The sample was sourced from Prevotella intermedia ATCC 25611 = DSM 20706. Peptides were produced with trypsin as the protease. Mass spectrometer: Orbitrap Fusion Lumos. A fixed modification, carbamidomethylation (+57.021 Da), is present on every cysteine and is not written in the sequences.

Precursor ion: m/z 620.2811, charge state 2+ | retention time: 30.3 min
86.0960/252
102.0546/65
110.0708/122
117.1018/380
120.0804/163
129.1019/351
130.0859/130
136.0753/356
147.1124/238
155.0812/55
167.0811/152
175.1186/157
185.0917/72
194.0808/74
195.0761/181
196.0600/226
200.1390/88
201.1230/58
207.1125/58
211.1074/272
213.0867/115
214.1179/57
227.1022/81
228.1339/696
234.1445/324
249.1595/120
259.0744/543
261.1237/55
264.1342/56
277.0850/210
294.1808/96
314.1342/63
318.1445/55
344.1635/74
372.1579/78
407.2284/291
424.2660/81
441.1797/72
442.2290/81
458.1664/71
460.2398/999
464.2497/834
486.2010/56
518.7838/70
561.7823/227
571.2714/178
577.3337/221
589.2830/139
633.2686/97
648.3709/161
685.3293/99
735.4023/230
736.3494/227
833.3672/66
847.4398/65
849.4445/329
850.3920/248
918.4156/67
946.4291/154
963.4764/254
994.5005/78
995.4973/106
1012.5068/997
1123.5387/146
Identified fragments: y1 +K (147.1124) | y2 +S (234.1445) | y4 +PE (460.2398) | y5 +E (589.2830) | y6 +F (736.3494) | y7 +N (850.3920) | y8 +L (963.4764) | b2 +EM[+15.9949] (277.0850) | y1-H2O (129.1019) | y1-NH3 (130.0859) | y4-H2O (442.2290) | y5-H2O (571.2714) | y7-NH3 (833.3672) | b2-CH4SO (213.0867) | b2-H2O (259.0744) | b3-H2O (372.1579) | b4-H2O (486.2010) | b5-H2O (633.2686) | a1 (102.0546) | int(PES) (314.1342) | imm(L/I) (86.0960) | imm(F) (120.0804)
Hits:
  EM[+15.9949]LNFEPESK | confident, 99%
Modified residues: oxidation on M2; Elemental formula: C53H82N12O20S; Error: -1.0 ppm; Bond coverage: 7 of 9; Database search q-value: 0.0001; Measured neutral mass: 1238.548 Da; Order not fixed by the main ion series: E1-M2, P7-E8